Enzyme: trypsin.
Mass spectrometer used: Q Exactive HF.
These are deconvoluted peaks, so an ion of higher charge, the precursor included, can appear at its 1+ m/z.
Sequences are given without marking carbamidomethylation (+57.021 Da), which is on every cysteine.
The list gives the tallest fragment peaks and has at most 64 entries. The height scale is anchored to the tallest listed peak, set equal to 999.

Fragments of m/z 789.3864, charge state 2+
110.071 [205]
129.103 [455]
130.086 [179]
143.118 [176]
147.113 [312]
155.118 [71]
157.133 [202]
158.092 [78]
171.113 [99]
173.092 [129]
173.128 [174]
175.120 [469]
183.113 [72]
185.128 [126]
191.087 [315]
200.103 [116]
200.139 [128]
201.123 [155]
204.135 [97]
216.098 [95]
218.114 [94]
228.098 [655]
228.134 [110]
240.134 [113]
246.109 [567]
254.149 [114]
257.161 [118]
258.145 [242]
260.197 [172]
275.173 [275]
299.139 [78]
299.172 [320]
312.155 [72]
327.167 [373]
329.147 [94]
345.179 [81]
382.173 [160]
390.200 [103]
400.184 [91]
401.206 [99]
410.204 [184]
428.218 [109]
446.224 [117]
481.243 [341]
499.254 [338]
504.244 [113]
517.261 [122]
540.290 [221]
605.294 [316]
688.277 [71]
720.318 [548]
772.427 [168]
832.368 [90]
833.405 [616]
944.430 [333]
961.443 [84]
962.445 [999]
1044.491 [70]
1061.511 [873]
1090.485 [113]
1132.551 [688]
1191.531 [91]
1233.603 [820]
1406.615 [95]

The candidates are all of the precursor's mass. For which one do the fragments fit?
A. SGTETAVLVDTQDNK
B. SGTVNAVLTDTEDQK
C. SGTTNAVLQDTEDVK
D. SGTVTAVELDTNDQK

Candidate D.

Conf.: 0.99
Fragment assignments: 147.113: y1, 275.173: y2, 390.200: y3, 504.244: y4, 605.294: y5, 720.318: y6, 833.405: y7, 962.445: y8, 1061.511: y9, 1132.551: y10, 1233.603: y11, 246.109: b3, 345.179: b4, 446.224: b5, 517.261: b6, 129.103: y1-18, 130.086: y1-17, 257.161: y2-18, 258.145: y2-17, 944.430: y8-18, 1044.491: y9-17, 228.098: b3-18, 327.167: b4-18, 428.218: b5-18, 499.254: b6-18, 218.114: a3, 143.118: int. AV-28, 171.113: int. AV, 173.092: int. TA, 173.128: int. TV-28, 183.113: int. TV-18, 201.123: int. TV, 216.098: int. TN, 401.206: int. TAVE